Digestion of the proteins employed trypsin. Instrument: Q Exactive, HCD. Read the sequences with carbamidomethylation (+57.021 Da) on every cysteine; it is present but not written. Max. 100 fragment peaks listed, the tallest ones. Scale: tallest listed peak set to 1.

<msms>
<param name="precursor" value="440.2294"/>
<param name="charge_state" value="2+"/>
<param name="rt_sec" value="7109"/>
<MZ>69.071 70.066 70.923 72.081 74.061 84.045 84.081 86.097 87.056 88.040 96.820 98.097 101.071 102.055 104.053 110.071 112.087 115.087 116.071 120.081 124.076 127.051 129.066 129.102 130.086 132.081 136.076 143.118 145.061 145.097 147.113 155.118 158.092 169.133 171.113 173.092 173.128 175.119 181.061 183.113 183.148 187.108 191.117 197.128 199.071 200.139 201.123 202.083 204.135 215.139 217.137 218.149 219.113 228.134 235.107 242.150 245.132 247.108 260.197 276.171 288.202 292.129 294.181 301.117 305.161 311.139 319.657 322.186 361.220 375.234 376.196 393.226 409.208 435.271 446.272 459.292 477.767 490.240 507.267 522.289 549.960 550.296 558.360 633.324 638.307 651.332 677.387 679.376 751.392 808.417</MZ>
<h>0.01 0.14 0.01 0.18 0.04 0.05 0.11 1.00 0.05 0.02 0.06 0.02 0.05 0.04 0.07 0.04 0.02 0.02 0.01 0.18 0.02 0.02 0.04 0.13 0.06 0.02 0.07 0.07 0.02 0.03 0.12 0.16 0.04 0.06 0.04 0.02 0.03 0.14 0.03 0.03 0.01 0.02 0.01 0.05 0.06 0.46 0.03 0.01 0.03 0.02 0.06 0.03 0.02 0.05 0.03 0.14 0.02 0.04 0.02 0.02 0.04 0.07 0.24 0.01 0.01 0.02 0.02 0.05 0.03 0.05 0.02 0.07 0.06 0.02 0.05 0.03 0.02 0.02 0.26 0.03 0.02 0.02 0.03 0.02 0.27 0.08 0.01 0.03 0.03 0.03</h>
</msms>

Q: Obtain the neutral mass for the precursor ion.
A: Take the m/z, subtract 1.00728, multiply what remains by 2, and you get 878.444 Da.

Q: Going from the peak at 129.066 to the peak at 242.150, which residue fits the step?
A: The distance between the peaks is 113.084, which fits the residue mass of leucine or isoleucine (L/I), 113.084.

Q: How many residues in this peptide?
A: Number of residues: 8.

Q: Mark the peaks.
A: 86.097 (immonium L/I) | 638.307 (y5) | 507.267 (y4) | 120.081 (immonium F) | 175.119 (y1) | 242.150 (b3) | 143.118 (int GL-CO) | 104.053 (immonium M) | 393.226 (y3) | 217.137 (int LM-CO) | 322.186 (y2) | 87.056 (immonium N) | 101.071 (a2) | 129.066 (b2) | 158.092 (y1-NH3) | 171.113 (int GL) | 808.417 (y7) | 751.392 (y6) | 490.240 (y4-NH3) | 376.196 (y6(2+)) | 112.087 (immonium R-NH3) | 245.132 (int LM) | 219.113 (int AF) | 319.657 (y5(2+)) | 191.117 (int AF-CO) | 305.161 (y2-NH3)

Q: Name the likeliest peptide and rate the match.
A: AGLMNAFR
Estimated probability: 99%

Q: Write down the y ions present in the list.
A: y1, y2, y3, y4, y5, y6 and y7.

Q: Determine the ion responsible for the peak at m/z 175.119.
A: Identity of m/z 175.119: y1 - the last residue (R), charge 1+.

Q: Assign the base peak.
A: The signal at m/z 86.097 is annotated immonium L/I: the immonium ion of leucine or isoleucine.

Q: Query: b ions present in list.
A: b2 and b3.